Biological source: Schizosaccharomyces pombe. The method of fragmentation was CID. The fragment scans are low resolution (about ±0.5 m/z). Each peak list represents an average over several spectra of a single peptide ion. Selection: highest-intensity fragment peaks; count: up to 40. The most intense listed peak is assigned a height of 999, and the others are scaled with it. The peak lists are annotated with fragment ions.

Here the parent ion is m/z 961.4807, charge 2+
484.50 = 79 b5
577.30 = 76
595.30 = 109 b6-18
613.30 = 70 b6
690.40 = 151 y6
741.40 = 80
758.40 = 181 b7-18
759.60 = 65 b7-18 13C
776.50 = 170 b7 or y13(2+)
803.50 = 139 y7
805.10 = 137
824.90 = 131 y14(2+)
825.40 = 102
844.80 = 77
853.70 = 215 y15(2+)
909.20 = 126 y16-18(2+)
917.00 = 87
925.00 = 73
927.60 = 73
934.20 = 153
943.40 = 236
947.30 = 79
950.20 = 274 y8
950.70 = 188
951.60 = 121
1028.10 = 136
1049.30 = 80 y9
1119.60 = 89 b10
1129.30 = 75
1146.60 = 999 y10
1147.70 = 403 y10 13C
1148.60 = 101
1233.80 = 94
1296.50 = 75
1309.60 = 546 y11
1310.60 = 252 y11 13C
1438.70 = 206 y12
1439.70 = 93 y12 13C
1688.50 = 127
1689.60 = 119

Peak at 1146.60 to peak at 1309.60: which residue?
The step is 163.00; tyrosine (Y) has residue mass 163.06 and matches it.

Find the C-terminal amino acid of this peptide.
K (lysine).

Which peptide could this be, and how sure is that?
1) SEGPIEYPVFLNVQDSK, 0.99